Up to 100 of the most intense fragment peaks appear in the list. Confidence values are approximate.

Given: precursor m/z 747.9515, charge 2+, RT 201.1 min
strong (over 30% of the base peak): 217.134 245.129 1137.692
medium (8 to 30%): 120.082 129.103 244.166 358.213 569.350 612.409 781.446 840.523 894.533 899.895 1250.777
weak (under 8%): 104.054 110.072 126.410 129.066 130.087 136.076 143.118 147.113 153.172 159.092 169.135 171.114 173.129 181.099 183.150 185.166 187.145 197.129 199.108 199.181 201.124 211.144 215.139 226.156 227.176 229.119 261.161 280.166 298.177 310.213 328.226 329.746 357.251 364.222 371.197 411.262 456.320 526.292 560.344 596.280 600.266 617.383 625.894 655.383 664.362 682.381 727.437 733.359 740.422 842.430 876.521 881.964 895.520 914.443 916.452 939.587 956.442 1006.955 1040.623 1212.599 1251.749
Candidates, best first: {"PFLPTVIDGVVLPK": 0.75, "PFLPTVLDGVVLPK": 0.20}
Mass alone cannot separate the I and L versions.
Precursor neutral mass: 1493.888 Da
Fragment annotation under the best match:
245.129,b2
1137.692,y11
217.134,a2
358.213,b3
244.166,y2
120.082,imm F
569.350,y11++
612.409,y6
1250.777,y12
129.103,y1-H2O
840.523,y8
147.113,y1
625.894,y12++
130.087,y1-NH3
411.262,int(LPTV)
727.437,y7
357.251,y3
526.292,int(PTVID)
939.587,y9
310.213,int(VLP)
655.383,b6
173.129,int(TV-CO)
560.344,y11-H2O++
201.124,int(TV)
456.320,y4
371.197,int(DGVV)
171.114,int(PT-CO)
280.166,int(PTV-H2O)
226.156,y2-H2O
1251.749,b12
211.144,int(LP)
183.150,int(LP-CO)
298.177,int(PTV)
199.108,int(PT)
229.119,int(ID)
364.222,y7++
617.383,y12-NH3++
261.161,int(FL)
181.099,int(PT-H2O)

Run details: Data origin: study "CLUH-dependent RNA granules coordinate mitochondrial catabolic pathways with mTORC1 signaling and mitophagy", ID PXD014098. Sample from Mus musculus. Conditions of this sample: material: primary hepatocytes; genotype: liver-specific Cluh knockout. Digestion was done with trypsin. Fragmentation by HCD; spectra measured on Q Exactive.